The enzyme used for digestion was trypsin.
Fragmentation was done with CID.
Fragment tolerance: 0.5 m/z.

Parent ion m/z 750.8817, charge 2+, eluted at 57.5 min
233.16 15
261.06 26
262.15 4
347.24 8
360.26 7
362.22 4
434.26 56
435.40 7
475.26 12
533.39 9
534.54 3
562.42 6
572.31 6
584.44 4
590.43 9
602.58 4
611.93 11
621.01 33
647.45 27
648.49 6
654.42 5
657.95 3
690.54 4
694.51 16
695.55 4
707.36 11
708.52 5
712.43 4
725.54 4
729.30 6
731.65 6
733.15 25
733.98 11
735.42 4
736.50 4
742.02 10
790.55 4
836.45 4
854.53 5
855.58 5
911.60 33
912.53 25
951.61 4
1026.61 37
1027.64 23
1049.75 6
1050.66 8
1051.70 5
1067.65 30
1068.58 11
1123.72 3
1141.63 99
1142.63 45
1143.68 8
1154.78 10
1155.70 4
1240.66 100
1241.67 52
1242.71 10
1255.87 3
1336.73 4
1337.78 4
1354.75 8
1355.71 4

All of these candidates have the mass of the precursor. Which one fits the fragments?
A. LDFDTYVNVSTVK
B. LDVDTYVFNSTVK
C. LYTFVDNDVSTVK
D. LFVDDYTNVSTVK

Selected: D, LFVDDYTNVSTVK. Matched ions (b and y): 10 for A, 9 for B, 11 for C and 19 for D.

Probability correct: 99%
Interpreted peaks:
233.16: a2
261.06: b2
347.24: y3
360.26: b3
434.26: y4
435.40: y4 isotope
475.26: b4
533.39: y5
534.54: y5 isotope
572.31: b5-H2O
590.43: b5
611.93: y11-H2O++
621.01: y11++
647.45: y6
648.49: y6 isotope
694.51: y12++
735.42: b6-H2O
742.02: parent-H2O++
836.45: b7-H2O
854.53: b7
911.60: y8
951.61: b8-NH3
1026.61: y9
1027.64: y9 isotope
1049.75: b9-H2O
1050.66: b9-NH3
1051.70: b9-NH3 isotope
1067.65: b9
1068.58: b9 isotope
1123.72: y10-H2O
1141.63: y10
1142.63: y10 isotope
1154.78: b10
1155.70: b10 isotope
1240.66: y11
1241.67: y11 isotope
1336.73: b12-H2O
1337.78: b12-NH3
1354.75: b12
1355.71: b12 isotope